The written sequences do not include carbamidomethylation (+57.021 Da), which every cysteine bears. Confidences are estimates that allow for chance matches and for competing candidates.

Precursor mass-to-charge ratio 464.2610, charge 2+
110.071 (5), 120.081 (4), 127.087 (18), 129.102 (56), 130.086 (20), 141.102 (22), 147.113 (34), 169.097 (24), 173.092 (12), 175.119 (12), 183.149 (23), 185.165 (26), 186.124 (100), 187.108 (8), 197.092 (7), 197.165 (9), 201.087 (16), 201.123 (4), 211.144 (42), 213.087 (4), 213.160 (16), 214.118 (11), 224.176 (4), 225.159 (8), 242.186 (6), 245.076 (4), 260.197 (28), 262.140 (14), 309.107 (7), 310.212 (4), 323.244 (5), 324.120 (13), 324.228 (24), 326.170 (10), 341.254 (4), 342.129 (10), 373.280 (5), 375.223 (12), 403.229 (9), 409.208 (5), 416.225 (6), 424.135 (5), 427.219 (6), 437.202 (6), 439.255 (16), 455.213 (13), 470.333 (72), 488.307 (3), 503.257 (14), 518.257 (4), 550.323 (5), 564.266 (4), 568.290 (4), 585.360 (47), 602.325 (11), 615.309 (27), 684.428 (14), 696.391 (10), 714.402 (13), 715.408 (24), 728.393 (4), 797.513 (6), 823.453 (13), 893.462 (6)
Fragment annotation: 147.11 y1+ +K; 260.20 y2+ +I; 373.28 y3+ +L; 470.33 y4+ +P; 585.36 y5+ +D; 714.40 y6+ +E; 214.12 b2+ +NV; 129.10 y1-H2O+; 130.09 y1-NH3+; 242.19 y2-H2O+; 696.39 y6-H2O+; 197.09 b2-NH3+; 186.12 a2+; 324.12 int(EDP-H2O); 324.23 int(PLI); 326.17 int(DPL); 342.13 int(EDP); 439.26 int(DPLI); 455.21 int(EDPL)
Peptide call: NVEDPLIK
P(correct): 0.99
Molecular formula: C41H70N10O14
Calculated mass: 926.5073 Da
Precursor mass error: +0.2 ppm
Bonds covered: 6 of 7
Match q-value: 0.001
Neutral mass: 926.507 Da
Order not shown by the fragments: N1-V2

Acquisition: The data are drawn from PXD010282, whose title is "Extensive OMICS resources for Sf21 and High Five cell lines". Organisms in this study: Spodoptera frugiperda and Trichoplusia ni. Sample details: strain: Sf21; material: cells; extract: tryptic peptides, high pH reversed-phase prefractionated; method: MaxQuant Andromeda peak list, HCD FTMS. Digestion of the proteins employed trypsin. The software merged each recognised isotope cluster into one peak at charge 1.